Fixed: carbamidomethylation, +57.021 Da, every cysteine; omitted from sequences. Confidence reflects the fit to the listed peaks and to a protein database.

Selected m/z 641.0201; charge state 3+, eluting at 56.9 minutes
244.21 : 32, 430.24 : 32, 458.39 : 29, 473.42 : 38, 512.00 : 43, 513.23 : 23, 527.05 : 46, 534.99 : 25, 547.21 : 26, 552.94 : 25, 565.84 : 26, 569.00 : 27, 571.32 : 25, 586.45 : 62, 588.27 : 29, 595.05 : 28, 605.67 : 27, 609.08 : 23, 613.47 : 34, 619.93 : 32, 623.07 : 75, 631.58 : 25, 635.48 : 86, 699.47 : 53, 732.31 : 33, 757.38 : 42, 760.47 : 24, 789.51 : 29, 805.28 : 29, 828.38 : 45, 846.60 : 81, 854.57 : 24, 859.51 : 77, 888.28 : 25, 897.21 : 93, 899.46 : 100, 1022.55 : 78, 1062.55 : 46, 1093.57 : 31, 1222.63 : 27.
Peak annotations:
- y2, 244.21
- y4, 473.42
- y5, 586.45
- y6, 699.47
- y7, 859.51
- y8, 1022.55
- y8^2, 512.00
- y9, 1093.57
- y9^2, 547.21
- y13^2, 732.31
- y15^2, 846.60
- y16^2, 897.21
- b4, 458.39
- b5, 571.32
- b7, 757.38
- b8, 828.38
- b9, 899.46
- b10, 1062.55
- b11, 1222.63
- y11-H2O^2, 631.58
- y7^2 or a4, 430.24
- b16^2 or y16-H2O^2, 888.28
Top candidate: KTDILADAAYCILTKPK, 0.99
Modifications: only the fixed ones
Elemental formula: C86H145N21O26S
Protein: Hydroxysteroid dehydrogenase-like protein 2 (HSDL2, A0ABM5FRS7)
Species: Pogona vitticeps
Observed mass: 1920.038 Da
Residues the ladder does not order: D3-I4, A6-D7, T14-K15, P16-K17

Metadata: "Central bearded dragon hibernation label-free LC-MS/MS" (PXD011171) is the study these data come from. Species of origin: Pogona vitticeps. The peptides result from digestion with trypsin. For these measurements the instrument was Orbitrap Fusion Lumos. The fragment scans are low resolution (about ±0.5 m/z).